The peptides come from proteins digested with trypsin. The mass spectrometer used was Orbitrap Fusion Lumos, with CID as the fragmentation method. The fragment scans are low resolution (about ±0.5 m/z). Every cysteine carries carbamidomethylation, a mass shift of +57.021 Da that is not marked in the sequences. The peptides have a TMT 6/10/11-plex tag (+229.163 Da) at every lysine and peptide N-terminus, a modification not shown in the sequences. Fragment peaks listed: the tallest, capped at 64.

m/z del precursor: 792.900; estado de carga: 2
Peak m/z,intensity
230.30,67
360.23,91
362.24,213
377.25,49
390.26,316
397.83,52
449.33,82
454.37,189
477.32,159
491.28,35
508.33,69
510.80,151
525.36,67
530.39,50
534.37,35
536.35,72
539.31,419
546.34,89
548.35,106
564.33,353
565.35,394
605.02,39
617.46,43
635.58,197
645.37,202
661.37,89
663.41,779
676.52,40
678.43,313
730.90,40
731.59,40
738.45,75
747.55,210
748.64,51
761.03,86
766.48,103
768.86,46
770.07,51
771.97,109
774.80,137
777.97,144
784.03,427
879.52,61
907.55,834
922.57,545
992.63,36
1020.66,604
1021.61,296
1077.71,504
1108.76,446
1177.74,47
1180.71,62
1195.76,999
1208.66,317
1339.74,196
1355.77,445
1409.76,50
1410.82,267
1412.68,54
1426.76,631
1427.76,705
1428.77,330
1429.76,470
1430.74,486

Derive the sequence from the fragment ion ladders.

Precursor (2+) at m/z 792.900: neutral mass 1583.785 Da.

From a start of water plus a proton (19.018), the y ions read from the C-terminal end:
y(n) 377.25: +358.23 = an unassigned stretch
y(n) 508.33: +131.08 = M
y(n) 565.35: +57.02 = G
y(n) 678.43: +113.08 = L/I
y(n) 922.57: +244.14 = tentatively D + E, or F + P, or L/I + M, or M(+15.99) + P, order unknown
y(n) 1021.61: +99.04 = V
y(n) 1108.76: +87.15 = S
y(n) 1195.76: +87.00 = S
Mass difference, last y ion to MH+: 389.03 = C(+57.02) with the terminal +229.16

The b series is read from the N-terminus and starts from a proton (1.007):
b1 390.26: +389.25 = C(+57.02) with the terminal +229.16
b2 477.32: +87.06 = S
b3 564.33: +87.01 = S
b4 663.41: +99.08 = V
b6 907.55: +244.14 = tentatively D + E, or F + P, or L/I + M, or M(+15.99) + P, order unknown
b7 1020.66: +113.11 = L/I
b8 1077.71: +57.05 = G
b9 1208.66: +130.95 = M
b10 1339.74: +131.08 = M
b11 1410.82: +71.08 = A
Last b -> MH+ - H2O (whole peptide): 155.96 = R

These steps get as far as CSSV<244.14>LGMMAR, leaving the gaps open. Leu and Ile weigh the same, so both are written L.

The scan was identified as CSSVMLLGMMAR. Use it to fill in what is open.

The gap of 244.14 is ML, calculated 244.125.
The whole peptide comes to 1583.786 Da, against 1583.785 measured.

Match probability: 99%
Fragment assignments:
377.25  y3
508.33  y4
565.35  y5
678.43  y6
922.57  y8
1021.61  y9
1108.76  y10
1195.76  y11
390.26  b1
477.32  b2
564.33  b3
663.41  b4
907.55  b6
1020.66  b7
1077.71  b8
1208.66  b9
1339.74  b10
1410.82  b11
360.23  y3-17
491.28  y4-17
548.35  y5-17
661.37  y6-17
1177.74  y11-18
546.34  b3-18
645.37  b4-18
362.24  a1
449.33  a2
536.35  a3
766.48  a5
879.52  a6
992.63  a7
1180.71  a9
784.03  precursor-18^2